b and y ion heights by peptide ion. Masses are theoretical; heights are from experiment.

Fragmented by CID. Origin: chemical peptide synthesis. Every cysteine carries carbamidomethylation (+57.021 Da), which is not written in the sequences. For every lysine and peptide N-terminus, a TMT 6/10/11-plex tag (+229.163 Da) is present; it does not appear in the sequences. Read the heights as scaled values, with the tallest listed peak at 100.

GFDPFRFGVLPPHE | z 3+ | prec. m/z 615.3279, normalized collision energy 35
285.119 5 y2
382.172 3 y3
475.258 3 b6 2+
479.225 24 y4
548.792 4 b7 2+
549.287 76 b3
577.303 1 b8 2+
592.309 3 y5
599.822 4 y10 2+
626.837 15 b9 2+
648.348 90 y11 2+
683.379 100 b10 2+
705.862 1 y12 2+
731.906 11 b11 2+
780.432 5 b12 2+
848.962 2 b13 2+
895.467 2 y8

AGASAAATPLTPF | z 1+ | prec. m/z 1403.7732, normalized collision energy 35
429.266 4 b3
516.298 7 b4
574.324 2 y5
587.335 24 b5
658.372 41 b6
729.409 57 b7
830.457 100 b8
927.510 1 b9
1040.594 30 b10
1141.641 83 b11
1238.694 1 b12

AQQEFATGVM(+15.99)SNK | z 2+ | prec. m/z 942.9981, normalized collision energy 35
301.207 16 b1
376.276 39 y1
429.266 29 b2
490.319 18 y2
491.265 3 y7 2+
557.324 39 b3
577.351 45 y3
600.318 3 y9 2+
664.840 3 y10 2+
686.367 100 b4
724.386 45 y4
728.869 5 y11 2+
823.455 18 y5
833.435 89 b5
880.476 76 y6
904.473 100 b6
981.524 53 y7
1005.520 66 b7
1052.561 45 y8
1062.542 29 b8
1161.610 89 b9
1199.629 50 y9
1308.646 18 b10
1328.672 24 y10
1395.678 5 b11
1456.730 13 y11
1509.720 21 b12
1584.789 13 y12